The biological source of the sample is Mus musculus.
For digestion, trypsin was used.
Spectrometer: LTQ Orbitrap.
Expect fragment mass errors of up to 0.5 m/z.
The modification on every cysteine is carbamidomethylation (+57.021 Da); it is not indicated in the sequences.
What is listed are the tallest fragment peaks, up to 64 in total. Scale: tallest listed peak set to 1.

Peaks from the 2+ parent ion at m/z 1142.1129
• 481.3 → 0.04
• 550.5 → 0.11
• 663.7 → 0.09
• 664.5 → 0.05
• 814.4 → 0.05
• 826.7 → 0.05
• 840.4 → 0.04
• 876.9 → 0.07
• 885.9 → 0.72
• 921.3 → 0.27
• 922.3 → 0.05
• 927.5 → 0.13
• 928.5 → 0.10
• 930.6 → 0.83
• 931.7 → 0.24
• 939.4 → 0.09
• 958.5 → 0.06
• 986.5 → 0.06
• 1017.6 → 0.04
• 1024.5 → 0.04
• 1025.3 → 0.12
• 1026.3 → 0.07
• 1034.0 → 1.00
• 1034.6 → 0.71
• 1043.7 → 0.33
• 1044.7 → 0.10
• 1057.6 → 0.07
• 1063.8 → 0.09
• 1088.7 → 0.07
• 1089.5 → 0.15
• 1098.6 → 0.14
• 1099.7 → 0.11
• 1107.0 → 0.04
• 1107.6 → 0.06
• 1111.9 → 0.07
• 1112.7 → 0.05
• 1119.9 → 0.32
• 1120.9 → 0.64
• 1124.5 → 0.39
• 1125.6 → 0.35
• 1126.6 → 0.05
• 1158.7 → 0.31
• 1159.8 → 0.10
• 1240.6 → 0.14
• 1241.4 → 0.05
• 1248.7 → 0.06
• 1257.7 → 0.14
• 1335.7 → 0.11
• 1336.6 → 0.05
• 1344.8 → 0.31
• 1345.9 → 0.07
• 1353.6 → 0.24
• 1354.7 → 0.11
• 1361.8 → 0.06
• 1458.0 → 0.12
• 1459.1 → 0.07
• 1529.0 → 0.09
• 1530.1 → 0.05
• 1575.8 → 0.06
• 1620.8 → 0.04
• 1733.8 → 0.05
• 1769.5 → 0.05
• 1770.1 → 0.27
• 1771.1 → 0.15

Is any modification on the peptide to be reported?
Yes. On the peptide: a heavy SILAC label on R23.

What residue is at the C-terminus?
Arginine [R].

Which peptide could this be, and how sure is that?
SEPEAPGSALSVDLPGLLGQLAR[+6.0201] - 99%

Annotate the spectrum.
550.5: y5, 885.9: y18^2, 921.3: y19^2 or b10-H2O, 930.6: y9, 931.7: y9 13C, 939.4: b10, 1025.3: y21-H2O^2, 1034.0: y21^2, 1043.7: y10, 1044.7: y10 13C, 1098.6: y22^2, 1107.6: b12-H2O, 1158.7: y11, 1159.8: y11 13C, 1240.6: b13, 1241.4: b13 13C, 1257.7: y12, 1335.7: b14-H2O, 1336.6: b14-H2O 13C, 1344.8: y13, 1345.9: y13 13C, 1353.6: b14, 1354.7: b14 13C, 1458.0: y14, 1459.1: y14 13C, 1529.0: y15, 1530.1: y15 13C, 1620.8: b17, 1733.8: b18, 1770.1: y18, 1771.1: y18 13C

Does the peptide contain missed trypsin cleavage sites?
It has none.

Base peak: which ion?
At m/z 1034.0 the ion is y21^2, which denotes the last 21 residues (PEAPGSALSVDLPGLLGQLAR), charge 2+.